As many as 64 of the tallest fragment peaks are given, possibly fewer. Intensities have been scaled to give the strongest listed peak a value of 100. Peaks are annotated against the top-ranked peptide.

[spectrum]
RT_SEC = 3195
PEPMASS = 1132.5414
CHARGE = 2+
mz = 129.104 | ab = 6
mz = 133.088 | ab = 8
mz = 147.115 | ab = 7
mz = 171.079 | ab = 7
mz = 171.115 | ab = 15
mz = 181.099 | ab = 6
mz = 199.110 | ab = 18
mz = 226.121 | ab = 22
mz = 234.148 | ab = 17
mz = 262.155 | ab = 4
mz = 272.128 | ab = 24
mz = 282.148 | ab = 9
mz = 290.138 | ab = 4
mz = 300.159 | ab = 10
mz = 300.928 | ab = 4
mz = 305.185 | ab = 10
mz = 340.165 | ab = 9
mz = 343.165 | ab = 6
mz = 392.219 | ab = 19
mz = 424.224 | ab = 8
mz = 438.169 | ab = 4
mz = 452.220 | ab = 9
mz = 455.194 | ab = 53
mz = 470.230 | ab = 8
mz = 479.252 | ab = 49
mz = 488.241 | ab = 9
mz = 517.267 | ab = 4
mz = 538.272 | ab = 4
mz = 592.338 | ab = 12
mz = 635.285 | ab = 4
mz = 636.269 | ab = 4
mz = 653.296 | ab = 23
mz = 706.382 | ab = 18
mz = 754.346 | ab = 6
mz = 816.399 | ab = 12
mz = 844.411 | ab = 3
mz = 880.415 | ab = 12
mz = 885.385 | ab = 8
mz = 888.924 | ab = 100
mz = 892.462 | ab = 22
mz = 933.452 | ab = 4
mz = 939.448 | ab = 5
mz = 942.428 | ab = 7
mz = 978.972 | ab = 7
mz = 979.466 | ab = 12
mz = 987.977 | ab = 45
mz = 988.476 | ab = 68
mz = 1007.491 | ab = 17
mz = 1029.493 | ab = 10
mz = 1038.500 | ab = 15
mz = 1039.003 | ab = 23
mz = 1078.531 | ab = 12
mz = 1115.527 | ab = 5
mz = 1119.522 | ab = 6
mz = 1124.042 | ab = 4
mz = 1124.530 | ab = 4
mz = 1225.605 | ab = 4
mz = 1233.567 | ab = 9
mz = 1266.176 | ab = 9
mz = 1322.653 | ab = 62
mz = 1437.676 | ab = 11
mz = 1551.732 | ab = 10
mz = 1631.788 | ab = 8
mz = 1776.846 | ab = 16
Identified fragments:
147.115  y1 +K
234.148  y2 +S
305.185  y3 +A
392.219  y4 +S
479.252  y5 +S
592.338  y6 +I
706.382  y7 +N
892.462  y8 +W
1007.491  y9 +D
1078.531  y10 +A
1225.605  y11 +F
1322.653  y12 +P
1437.676  y13 +D
1551.732  y14 +N
1776.846  y16 +PQ
888.924  y16(2+)
939.448  y17(2+) +T
987.977  y18(2+) +P
1038.500  y19(2+) +T
290.138  b3 +STT
488.241  b5 +PT
942.428  b9
129.104  y1-18
880.415  y16-17(2+)
978.972  y18-18(2+)
979.466  y18-17(2+)
1029.493  y19-18(2+)
171.079  b2-18
272.128  b3-18
470.230  b5-18
171.115  int(TP-28)
181.099  int(TP-18)
199.110  int(TP)
226.121  int(PQ)
282.148  int(TTP-18)
300.159  int(TTP)
340.165  int(PQN)
424.224  int(PTPQ)
455.194  int(PQND)
538.272  int(PTPQN)
653.296  int(PTPQND)
988.476  y18(2+) 13C
1039.003  y19(2+) 13C
Shortlist:
  STTPTPQNDPFADWNISSASK - near certain
Molecular formula: C98H146N26O36 | Error: +12.8 ppm | Share of listed intensity explained: 87% | Bonds covered: 18 of 20 | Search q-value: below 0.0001 | Source protein: Cell division protein FtsZ (ftsZ, A0AB35FYJ2) | Taxon: Leuconostoc gelidum | Observed mass: 2263.068 Da

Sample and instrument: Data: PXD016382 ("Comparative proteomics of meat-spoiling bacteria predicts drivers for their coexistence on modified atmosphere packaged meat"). Sample conditions: material: bacterial cells; medium: meat simulation medium; time: exponential growth phase. Digestion was done with trypsin. Peptides were fragmented with HCD and the spectra were recorded on Q Exactive HF-X.